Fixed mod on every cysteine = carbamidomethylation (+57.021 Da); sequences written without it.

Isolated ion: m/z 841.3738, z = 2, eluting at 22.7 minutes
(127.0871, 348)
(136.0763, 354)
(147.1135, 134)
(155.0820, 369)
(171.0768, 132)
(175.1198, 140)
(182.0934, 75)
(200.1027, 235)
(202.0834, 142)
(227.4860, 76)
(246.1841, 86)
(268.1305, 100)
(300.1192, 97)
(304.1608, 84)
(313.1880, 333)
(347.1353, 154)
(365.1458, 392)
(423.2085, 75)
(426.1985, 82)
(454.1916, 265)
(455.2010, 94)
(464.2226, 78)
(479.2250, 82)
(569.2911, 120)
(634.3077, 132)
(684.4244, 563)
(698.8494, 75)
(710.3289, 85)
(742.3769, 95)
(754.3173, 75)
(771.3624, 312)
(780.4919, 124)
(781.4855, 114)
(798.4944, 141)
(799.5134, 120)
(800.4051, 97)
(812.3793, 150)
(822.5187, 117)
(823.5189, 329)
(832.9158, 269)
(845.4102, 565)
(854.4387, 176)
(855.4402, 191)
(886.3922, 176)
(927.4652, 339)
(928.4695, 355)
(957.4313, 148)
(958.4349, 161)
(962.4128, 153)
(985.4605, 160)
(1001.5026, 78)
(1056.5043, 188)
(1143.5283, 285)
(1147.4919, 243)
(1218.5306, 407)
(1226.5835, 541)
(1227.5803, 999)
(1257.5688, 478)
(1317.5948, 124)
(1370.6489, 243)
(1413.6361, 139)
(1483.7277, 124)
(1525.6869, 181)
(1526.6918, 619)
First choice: NSYVAGQYDDTASYK
Confidence: confident
Not ruled out: -
Modifications: none
Chemical formula: C73H104N18O28
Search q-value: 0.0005
Order not shown by the fragments: N1-S2, G6-Q7, Y8-D10, T11-Y14
Peaks accounted for: {"147.1135": "y1", "569.2911": "y5", "962.4128": "y8", "1147.4919": "y10", "1218.5306": "y11", "1317.5948": "y12", "202.0834": "b2", "365.1458": "b3", "464.2226": "b4", "347.1353": "b3-H2O", "136.0763": "immonium Y"}

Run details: Sample species: Bos taurus. Sample details: strain: Holstein; material: rumen epithelium. Digestion enzyme: trypsin. Instrument and fragmentation method: Q Exactive HF, HCD.